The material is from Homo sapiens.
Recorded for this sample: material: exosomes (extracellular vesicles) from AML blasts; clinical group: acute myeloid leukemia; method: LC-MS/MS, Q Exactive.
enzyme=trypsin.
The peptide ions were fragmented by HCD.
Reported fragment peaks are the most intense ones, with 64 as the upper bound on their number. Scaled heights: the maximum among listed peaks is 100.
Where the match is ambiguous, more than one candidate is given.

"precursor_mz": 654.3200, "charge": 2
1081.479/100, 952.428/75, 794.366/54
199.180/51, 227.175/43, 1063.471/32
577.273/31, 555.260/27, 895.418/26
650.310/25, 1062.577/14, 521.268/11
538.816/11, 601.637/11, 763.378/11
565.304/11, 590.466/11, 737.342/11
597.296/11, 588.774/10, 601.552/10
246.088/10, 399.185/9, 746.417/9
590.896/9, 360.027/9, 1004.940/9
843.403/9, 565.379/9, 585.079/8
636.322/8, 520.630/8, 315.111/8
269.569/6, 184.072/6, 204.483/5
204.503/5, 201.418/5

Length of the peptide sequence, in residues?
13 residues long.

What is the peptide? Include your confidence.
{"LLEGTGSEASSTR": "strong"}

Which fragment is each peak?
{"y5": 521.268, "y6": 650.310, "y7": 737.342, "y8": 794.366, "y9": 895.418, "y10": 952.428, "y11": 1081.479, "b2": 227.175, "y11-H2O": 1063.471, "y12-H2O^2": 588.774, "a2": 199.180}

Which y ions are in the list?
y5, y6, y7, y8, y9, y10 and y11.

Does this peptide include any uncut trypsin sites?
None.

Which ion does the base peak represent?
The peak at m/z 1081.479 is the ion y11, which here means the last 11 residues (EGTGSEASSTR), charge 1+.